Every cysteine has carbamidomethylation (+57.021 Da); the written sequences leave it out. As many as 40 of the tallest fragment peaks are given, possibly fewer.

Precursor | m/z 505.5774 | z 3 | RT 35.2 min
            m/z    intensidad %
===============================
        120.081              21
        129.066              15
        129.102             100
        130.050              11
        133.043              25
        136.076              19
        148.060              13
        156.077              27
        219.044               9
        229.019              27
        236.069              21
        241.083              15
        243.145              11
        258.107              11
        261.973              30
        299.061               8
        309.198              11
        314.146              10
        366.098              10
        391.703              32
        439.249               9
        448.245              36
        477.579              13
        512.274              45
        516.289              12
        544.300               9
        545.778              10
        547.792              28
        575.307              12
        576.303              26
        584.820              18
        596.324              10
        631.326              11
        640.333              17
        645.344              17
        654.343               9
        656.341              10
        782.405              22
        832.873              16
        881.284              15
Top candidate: M[Oxidation]REIVHIQAGQCG - 0.50; or M[Oxidation]REIVHLQAGQCG - 0.50
These differ only by I and L, which have the same mass.
Observed mass: 1513.710 Da
Peak identities for the leading candidate: immonium C(cam) (133.043), y2+ (236.069), b6++ (391.703), b7++ (448.245), b8++ (512.274), b9++ (547.792), b10++ (576.303), b11-H2O++ (631.326), b11++ (640.333), b5+ (645.344), b6+ (782.405)

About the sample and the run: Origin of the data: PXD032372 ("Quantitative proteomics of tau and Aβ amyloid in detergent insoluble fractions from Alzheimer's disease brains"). The sample under study is from Homo sapiens. Sample details: material: frontal cortex; clinical group: Alzheimer's disease. Proteolysis: Lys-N. Spectra were acquired by HCD fragmentation; the instrument was Orbitrap Eclipse.